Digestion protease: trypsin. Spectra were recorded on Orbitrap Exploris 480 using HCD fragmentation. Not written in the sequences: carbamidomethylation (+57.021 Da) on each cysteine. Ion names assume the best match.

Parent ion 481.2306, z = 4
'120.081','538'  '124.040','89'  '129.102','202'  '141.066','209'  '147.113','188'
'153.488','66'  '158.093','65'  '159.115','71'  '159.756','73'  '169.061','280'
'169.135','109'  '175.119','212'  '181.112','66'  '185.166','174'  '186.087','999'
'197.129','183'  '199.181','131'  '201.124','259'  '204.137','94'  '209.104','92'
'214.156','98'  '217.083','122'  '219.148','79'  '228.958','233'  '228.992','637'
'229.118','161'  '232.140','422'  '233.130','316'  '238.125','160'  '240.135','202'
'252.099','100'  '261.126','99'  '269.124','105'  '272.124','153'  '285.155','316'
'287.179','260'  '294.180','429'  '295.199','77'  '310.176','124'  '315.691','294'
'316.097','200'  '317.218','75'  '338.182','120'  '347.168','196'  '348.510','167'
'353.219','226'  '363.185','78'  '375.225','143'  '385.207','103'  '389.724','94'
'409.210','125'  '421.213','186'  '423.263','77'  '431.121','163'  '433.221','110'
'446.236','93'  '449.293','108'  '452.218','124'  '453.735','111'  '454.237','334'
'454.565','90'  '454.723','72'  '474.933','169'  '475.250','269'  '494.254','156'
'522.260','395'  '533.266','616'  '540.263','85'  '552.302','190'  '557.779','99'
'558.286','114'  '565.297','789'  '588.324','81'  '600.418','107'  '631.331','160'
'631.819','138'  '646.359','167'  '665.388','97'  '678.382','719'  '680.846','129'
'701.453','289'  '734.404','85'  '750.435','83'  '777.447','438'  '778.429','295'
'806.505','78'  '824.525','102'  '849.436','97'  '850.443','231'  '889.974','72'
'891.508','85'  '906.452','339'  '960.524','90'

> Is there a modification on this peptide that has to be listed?
Yes. Reportable: oxidation on M3.

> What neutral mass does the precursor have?
Neutral mass = 4 × (m/z − 1.00728) = 1920.893 Da.

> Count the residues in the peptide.
Residues: 16.

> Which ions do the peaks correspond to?
175.12 y_1 +R; 338.18 y_2 +Y; 238.13 y_3^2+ +H; 588.32 y_4 +I; 849.44 y_6 +FN; 906.45 y_7 +G; 453.74 y_7^2+; 522.26 y_8^2+ +H; 348.51 y_8^3+; 557.78 y_9^2+ +A; 421.21 y_10^3+ +F; 680.85 y_11^2+ +V; 454.24 y_11^3+; 158.09 y_1-NH3; 169.06 b_2-H2O; 316.10 b_3-H2O; 431.12 b_4-H2O; 120.08 immonium F

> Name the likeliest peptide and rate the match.
- EGM[+15.9949]DLVFAHGFNIHYR (0.99)

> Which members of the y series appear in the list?
y1, y2, y3, y4, y6, y7, y8, y9, y10 and y11.

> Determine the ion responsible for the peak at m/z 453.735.
m/z 453.735 = y_7^2+; the last 7 residues (GFNIHYR), charge 2+.

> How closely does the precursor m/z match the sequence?
Calculated m/z 481.2308 implies an error of -0.4 ppm.